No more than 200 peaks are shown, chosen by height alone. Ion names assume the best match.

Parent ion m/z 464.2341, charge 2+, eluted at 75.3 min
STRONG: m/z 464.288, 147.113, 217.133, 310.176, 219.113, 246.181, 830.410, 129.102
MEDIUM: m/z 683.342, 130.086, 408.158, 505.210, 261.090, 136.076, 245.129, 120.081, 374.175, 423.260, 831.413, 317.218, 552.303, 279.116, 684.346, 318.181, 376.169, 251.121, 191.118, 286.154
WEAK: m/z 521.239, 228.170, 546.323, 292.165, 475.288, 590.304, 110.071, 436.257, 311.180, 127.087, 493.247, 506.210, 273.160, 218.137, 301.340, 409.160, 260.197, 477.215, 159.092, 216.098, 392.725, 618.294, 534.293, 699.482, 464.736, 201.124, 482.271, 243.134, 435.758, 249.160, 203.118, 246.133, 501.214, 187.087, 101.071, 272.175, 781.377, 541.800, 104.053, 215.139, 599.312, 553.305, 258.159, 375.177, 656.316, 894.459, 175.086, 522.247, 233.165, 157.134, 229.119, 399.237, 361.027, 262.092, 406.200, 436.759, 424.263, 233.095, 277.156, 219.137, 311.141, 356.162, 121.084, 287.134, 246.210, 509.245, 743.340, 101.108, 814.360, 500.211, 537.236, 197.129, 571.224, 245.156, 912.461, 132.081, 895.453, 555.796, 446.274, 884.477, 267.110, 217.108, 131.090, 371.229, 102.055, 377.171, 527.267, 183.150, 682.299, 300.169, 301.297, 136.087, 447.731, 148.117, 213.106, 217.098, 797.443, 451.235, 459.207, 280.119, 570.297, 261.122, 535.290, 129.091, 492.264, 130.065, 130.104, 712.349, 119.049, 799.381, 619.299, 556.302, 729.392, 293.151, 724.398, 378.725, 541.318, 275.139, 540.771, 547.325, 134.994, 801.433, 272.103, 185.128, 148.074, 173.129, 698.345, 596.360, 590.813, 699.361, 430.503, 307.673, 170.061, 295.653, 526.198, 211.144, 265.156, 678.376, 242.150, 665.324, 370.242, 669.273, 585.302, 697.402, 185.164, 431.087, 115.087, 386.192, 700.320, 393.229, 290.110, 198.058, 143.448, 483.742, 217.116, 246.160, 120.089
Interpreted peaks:
147.113,y1
310.176,y2
423.260,y3
552.303,y4
683.342,y5
830.410,y6
245.129,b2
376.169,b3
505.210,b4
618.294,b5
129.102,y1-H2O
130.086,y1-NH3
292.165,y2-H2O
293.151,y2-NH3
534.293,y4-H2O
217.133,a2
477.215,a4
590.304,a5
215.139,internal EI-CO
233.095,internal ME-CO
243.134,internal EI
249.160,internal IY-CO
251.121,internal FM-CO
261.090,internal ME
277.156,internal IY
279.116,internal FM
356.162,internal MEI-H2O
374.175,internal MEI
406.200,internal EIY
408.158,internal FME
521.239,internal FMEI
537.236,internal MEIY
101.108,immonium K
102.055,immonium E
104.053,immonium M
120.081,immonium F
136.076,immonium Y
121.084,immonium F 13C
130.104,y1-H2O 13C
131.090,y1-NH3 13C
148.117,y1 13C
218.137,a2 13C
246.133,b2 13C
262.092,internal ME 13C
280.119,internal FM 13C
311.180,y2 13C
375.177,internal MEI 13C
377.171,b3 13C
409.160,internal FME 13C
424.263,y3 13C
506.210,b4 13C
522.247,internal FMEI 13C
553.305,y4 13C
619.299,b5 13C
684.346,y5 13C
831.413,y6 13C
Best candidate: PFMEIYK, probability 0.99
Modified residues: none; Formula: C45H66N8O11S; Precursor mass error: -3.8 ppm; Share of listed intensity explained: 58%; From protein: Copine-6 (Cpne6, Q9Z140); Neutral mass: 926.454 Da; Stretches of unproven order: none

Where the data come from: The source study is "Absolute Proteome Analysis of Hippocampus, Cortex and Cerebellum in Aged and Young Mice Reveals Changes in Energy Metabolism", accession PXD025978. The sample was prepared from Mus musculus. Conditions of this sample: strain: C57BL/10J; extract: SDS lysate, MED FASP LysC and trypsin digest. The digest was prepared with trypsin. MS/MS on Q Exactive HF, fragmentation by HCD.